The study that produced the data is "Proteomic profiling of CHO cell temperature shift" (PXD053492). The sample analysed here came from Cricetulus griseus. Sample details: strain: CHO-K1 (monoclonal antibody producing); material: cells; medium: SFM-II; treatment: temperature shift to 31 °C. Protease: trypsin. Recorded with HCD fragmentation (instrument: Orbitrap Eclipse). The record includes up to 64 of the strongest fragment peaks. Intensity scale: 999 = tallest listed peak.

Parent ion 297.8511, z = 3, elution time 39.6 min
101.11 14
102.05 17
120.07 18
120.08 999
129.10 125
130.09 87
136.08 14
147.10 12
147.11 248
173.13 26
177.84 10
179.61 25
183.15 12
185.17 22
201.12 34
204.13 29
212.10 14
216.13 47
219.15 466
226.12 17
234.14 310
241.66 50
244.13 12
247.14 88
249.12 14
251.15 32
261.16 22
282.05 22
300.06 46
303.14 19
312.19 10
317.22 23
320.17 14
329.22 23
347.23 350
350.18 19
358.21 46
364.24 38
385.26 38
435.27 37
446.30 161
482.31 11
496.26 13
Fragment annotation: 147.11 [y1], 261.16 [y2], 358.21 [y3], 179.61 [y3++], 251.15 [b2], 364.24 [b3], 435.27 [b4], 129.10 [y1-H2O], 130.09 [y1-NH3], 244.13 [y2-NH3], 101.11 [immonium K]
Hits:
- LHLAVPNK (0.99)
Elemental formula: C41H70N12O10 | Explained intensity: 19% | Backbone bonds with an ion: 6 of 7